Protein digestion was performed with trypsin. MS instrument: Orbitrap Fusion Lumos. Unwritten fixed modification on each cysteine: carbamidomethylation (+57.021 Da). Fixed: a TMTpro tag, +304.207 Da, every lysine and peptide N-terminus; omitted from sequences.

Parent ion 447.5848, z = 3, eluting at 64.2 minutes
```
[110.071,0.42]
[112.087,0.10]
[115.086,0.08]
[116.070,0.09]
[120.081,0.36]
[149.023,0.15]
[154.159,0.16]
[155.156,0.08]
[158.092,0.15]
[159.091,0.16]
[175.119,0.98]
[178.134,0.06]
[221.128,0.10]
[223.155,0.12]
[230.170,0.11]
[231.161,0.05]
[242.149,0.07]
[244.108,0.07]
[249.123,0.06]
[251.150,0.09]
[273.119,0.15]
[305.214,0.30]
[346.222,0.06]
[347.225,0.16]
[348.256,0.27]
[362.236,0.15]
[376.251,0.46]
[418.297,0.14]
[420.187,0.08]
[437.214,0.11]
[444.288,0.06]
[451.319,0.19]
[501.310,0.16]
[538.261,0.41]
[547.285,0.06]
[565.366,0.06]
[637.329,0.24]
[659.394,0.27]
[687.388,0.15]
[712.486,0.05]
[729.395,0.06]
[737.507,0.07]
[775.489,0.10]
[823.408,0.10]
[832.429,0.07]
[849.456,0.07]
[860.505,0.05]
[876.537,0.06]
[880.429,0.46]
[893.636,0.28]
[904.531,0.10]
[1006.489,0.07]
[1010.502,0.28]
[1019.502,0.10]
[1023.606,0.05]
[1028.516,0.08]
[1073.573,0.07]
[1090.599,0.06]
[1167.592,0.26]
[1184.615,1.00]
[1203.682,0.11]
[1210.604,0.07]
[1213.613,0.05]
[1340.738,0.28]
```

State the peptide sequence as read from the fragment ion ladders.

The precursor ion (m/z 447.5848, charge 3+) has a neutral mass of 1339.733 Da.

Here is the y series, read from the C-terminus and starting from water plus a proton (19.018):
y1 175.119: +156.101 = R
y3 437.214: +262.095 = tentatively D + F, or M + M, order unknown
y4 538.261: +101.047 = T
y5 637.329: +99.068 = V
y6 823.408: +186.079 = W
y7 880.429: +57.021 = G
From the final y ion to the whole peptide (MH+): 460.31 = R with the terminal +304.21

Putting the steps together: RGWVT{262.095}R. This is not a full sequence.

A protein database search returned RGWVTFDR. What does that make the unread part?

262.095: FD, 262.095 by calculation
The whole peptide comes to 1339.732 Da, against 1339.733 measured.

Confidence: very high
Fragment annotation: y1 = 175.119, y3 = 437.214, y4 = 538.261, y5 = 637.329, y6 = 823.408, y7 = 880.429, b1++ = 231.161, b5 = 904.531, y1-NH3 = 158.092, y2-NH3 = 273.119, y3-NH3 = 420.187, b2-NH3 = 501.310, b3-NH3 = 687.388, a5 = 876.537, precursor = 1340.738, imm R-NH3 = 112.087, imm F = 120.081, imm W = 159.091, tag ion = 305.214